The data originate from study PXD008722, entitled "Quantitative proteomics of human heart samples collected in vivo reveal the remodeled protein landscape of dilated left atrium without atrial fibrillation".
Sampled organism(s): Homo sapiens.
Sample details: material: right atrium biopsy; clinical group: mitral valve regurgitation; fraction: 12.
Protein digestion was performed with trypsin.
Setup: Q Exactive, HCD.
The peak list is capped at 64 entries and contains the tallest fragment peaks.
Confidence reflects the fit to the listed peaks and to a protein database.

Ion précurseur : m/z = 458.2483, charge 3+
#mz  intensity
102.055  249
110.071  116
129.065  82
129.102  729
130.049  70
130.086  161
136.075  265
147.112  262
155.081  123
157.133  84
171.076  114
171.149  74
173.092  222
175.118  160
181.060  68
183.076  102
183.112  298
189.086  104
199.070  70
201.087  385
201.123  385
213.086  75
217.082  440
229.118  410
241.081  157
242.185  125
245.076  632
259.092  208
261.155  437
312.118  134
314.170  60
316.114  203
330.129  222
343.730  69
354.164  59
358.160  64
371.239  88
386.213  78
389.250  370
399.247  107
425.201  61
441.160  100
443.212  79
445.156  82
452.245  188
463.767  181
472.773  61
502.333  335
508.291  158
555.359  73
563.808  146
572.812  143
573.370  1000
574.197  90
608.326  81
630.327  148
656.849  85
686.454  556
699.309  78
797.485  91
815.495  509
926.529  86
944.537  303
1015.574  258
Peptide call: LDEAEQ[+0.9840]LALKGGK, 50%; alternatively LDEAEQ[+0.9840]IALKGGK, 50%
Fragment assignments for the first candidate: 102.055 [immonium E]; 129.102 [y1-H2O]; 130.086 [y1-NH3]; 147.112 [y1]; 173.092 [int EA-CO]; 183.076 [int EA-H2O]; 201.087 [int EA]; 201.123 [a2]; 217.082 [int DE-CO]; 229.118 [b2]; 241.081 [int EQ[+0.9840]-H2O]; 242.185 [int LK]; 245.076 [int DE]; 259.092 [int EQ[+0.9840]]; 261.155 [y3]; 312.118 [int EAE-H2O]; 314.170 [int Q[+0.9840]LA]; 316.114 [int DEA]; 330.129 [int EAE]; 343.730 [y7(2+)]; 358.160 [b3]; 371.239 [y4-H2O]; 389.250 [y4]; 443.212 [int AEQ[+0.9840]L]; 445.156 [int DEAE]; 452.245 [precursor-H2O(3+)]; 463.767 [y9-H2O(2+)]; 472.773 [y9(2+)]; 502.333 [y5]; 508.291 [y10(2+)]; 563.808 [y11-H2O(2+)]; 572.812 [y11(2+)]; 573.370 [y6]; 630.327 [y12(2+)]; 686.454 [y7]; 815.495 [y8]; 926.529 [y9-H2O]; 944.537 [y9]; 1015.574 [y10]